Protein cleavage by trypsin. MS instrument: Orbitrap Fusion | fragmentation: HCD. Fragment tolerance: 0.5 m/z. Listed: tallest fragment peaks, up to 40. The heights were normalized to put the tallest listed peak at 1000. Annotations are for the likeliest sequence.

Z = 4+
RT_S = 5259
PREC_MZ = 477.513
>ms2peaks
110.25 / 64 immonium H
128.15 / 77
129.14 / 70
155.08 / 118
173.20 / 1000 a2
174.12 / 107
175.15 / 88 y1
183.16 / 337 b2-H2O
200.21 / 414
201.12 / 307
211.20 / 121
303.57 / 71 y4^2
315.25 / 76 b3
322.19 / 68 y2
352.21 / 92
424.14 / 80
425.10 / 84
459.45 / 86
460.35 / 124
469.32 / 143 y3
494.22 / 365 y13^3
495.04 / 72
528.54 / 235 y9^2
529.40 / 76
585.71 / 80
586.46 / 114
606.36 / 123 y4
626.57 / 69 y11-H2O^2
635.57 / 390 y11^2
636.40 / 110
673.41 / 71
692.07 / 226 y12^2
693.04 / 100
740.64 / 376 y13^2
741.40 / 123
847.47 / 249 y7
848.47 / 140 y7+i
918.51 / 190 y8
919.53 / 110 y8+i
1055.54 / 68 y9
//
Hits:
1. TVNLPIVDHAGALHFFR: 99%
Formula: C89H135N25O22
Monoisotopic mass: 1906.0214 Da
Cleavages seen: 11 of 16